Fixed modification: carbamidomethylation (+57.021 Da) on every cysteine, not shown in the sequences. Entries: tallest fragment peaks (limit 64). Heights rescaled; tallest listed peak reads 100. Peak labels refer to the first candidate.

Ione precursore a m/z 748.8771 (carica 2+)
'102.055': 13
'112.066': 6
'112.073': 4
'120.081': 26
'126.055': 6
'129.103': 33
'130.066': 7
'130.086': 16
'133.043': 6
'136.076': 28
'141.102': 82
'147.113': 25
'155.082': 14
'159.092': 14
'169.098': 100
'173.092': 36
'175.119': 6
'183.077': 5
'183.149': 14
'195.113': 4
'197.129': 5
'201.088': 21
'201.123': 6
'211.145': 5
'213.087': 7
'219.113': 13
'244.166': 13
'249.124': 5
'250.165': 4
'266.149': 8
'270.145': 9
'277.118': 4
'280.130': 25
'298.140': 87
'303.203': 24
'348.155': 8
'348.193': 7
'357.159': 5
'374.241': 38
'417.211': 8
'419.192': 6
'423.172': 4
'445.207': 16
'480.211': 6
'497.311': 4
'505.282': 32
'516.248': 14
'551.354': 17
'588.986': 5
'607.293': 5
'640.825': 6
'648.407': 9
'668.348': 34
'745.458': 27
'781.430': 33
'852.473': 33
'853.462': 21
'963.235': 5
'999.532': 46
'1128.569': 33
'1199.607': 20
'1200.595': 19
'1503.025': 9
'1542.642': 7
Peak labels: y1 (147.113) | y3 (303.203) | y4 (374.241) | y5 (505.282) | y6 (668.348) | y7 (781.430) | y8 (852.473) | y9 (999.532) | y10 (1128.569) | y11 (1199.607) | b2 (201.088) | b3 (298.140) | y1-H2O (129.103) | y1-NH3 (130.086) | b2-H2O (183.077) | b3-H2O (280.130) | b5-H2O (480.211) | a1 (102.055) | a2 (173.092) | a3 (270.145) | int(AP-CO) (141.102) | int(AP) (169.098) | int(FA) (219.113) | int(EF-CO) (249.124) | int(EF) (277.118) | int(AEF) (348.155) | int(ALY) (348.193) | int(AEFA) (419.192) | int(YMAG) (423.172) | int(PAEF) (445.207) | int(PAEFA) (516.248) | imm F (120.081) | imm Y (136.076)
Interpretation: EAPAEFALYMAGVK
P(correct): 0.99
Lower-ranked matches: none
PTMs: none; Theoretical neutral mass: 1495.7381 Da; Share of listed intensity explained: 76%; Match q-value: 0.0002; Observed mass: 1495.740 Da; Residues the ladder does not order: E1-A2, G12-V13

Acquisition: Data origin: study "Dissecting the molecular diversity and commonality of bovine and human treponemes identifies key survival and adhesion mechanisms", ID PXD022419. Sample conditions: organism: Treponema pedis; material: cell pellet. Proteins were digested with trypsin. Data acquired on Q Exactive.